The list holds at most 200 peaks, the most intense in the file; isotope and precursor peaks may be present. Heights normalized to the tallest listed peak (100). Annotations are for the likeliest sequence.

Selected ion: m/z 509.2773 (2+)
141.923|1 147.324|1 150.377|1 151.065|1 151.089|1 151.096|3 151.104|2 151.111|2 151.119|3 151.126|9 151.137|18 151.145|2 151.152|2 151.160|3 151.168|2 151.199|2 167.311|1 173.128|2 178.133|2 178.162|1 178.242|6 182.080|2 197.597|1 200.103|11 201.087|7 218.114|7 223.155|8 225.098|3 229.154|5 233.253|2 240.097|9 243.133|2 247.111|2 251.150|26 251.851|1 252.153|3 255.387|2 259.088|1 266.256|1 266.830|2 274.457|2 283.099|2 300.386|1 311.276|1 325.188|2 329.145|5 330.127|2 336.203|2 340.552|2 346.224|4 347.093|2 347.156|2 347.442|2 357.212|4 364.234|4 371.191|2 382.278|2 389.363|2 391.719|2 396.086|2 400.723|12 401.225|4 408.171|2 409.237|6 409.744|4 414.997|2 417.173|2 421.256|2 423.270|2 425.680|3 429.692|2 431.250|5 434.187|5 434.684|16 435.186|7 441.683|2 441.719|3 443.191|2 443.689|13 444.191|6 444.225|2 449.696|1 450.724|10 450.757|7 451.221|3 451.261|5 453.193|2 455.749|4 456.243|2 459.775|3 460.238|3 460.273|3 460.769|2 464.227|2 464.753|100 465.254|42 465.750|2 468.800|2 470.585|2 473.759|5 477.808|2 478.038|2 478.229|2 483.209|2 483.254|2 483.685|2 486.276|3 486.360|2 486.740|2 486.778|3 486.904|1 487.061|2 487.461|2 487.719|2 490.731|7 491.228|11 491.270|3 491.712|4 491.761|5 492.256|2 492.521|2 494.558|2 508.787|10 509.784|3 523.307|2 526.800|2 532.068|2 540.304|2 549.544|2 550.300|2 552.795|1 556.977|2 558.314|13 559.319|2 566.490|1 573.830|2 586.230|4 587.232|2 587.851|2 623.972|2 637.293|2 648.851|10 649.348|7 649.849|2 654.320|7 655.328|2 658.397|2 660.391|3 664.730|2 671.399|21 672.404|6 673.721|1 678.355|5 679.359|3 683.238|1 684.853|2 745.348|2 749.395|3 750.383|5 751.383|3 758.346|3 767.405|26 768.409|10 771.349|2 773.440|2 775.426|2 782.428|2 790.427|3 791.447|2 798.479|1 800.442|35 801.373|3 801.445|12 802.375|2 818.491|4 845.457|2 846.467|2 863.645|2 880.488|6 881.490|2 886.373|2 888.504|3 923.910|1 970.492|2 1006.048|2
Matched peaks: 200.103: y2-H2O+ | 201.087: y2-NH3+ | 218.114: y2+ | 223.155: a2+ | 243.133: internal LE | 251.150: b2+ | 252.153: b2+ isotope | 329.145: y3-H2O+ | 330.127: y3-NH3+ | 336.203: b6++ | 346.224: b3-H2O+ | 347.156: y3+ | 364.234: b3+ | 371.191: internal LEQ | 391.719: b7-H2O++ | 400.723: b7++ | 401.225: b7++ isotope | 421.256: b4+ | 455.749: b8-H2O++ | 456.243: b8-NH3++ | 460.238: y4+ | 464.753: b8++ | 465.254: b8++ isotope | 540.304: b5-H2O+ | 558.314: b5+ | 559.319: b5+ isotope | 637.293: y6-NH3+ | 654.320: y6+ | 655.328: y6+ isotope | 671.399: b6+ | 672.404: b6+ isotope | 749.395: y7-H2O+ | 750.383: y7-NH3+ | 751.383: y7-NH3+ isotope | 767.405: y7+ | 768.409: y7+ isotope | 782.428: b7-H2O+ | 800.442: b7+ | 801.445: b7+ isotope | 880.488: y8+ | 881.490: y8+ isotope
Hits:
1) HLLGHLEQA (prob. 99%)
Modified residues: none; Formula: C45H72N14O13; Monoisotopic mass: 1016.5403 Da; Matched intensity: 49%; Bonds covered: 8 of 8; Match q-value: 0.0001; Source protein: PR domain zinc finger protein 15 (PRDM15, P57071); Position in protein: 215-223; Protein's organism: Homo sapiens; Observed mass: 1016.540 Da; Stretches of unproven order: none

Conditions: Species sampled: Homo sapiens. Conditions of this sample: material: CD34-enriched hematopoietic progenitor cells from mobilized blood; clinical group: benign (no hematological malignancy); extract: HLA class I peptides (W6/32 immunoaffinity); method: nano-LC-MS/MS, Orbitrap Fusion Lumos, CID, positive. Take into account that no protease digestion was applied to these peptides. The peptide ions were fragmented by CID.